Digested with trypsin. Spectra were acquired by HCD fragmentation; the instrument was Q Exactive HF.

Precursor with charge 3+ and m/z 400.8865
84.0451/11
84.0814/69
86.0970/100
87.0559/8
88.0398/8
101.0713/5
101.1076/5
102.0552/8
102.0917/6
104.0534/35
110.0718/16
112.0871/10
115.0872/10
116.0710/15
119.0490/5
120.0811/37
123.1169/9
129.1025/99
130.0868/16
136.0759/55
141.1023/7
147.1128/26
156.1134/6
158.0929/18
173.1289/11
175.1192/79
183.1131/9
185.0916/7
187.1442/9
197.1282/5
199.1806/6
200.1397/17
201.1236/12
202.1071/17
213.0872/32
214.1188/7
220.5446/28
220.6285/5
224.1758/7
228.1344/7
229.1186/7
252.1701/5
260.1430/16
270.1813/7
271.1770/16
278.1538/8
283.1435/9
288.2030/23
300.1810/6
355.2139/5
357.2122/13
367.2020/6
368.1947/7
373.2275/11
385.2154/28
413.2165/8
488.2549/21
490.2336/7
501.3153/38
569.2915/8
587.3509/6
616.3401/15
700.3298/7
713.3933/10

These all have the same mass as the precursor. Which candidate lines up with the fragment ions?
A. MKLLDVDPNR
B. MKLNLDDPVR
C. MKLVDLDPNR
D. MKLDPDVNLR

Answer: D

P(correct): 0.99
Annotated peaks:
* 84.0814 = immonium K-NH3
* 86.0970 = immonium L/I
* 87.0559 = immonium N
* 88.0398 = immonium D
* 101.1076 = immonium K
* 104.0534 = immonium M
* 112.0871 = immonium R-NH3
* 158.0929 = y1-NH3+
* 175.1192 = y1+
* 260.1430 = b2+
* 271.1770 = y2-NH3+
* 288.2030 = y2+
* 355.2139 = b3-H2O+
* 357.2122 = internal KLD
* 373.2275 = b3+
* 385.2154 = y3-NH3+
* 488.2549 = b4+
* 501.3153 = y4+
* 616.3401 = y5+
* 700.3298 = b6+
* 713.3933 = y6+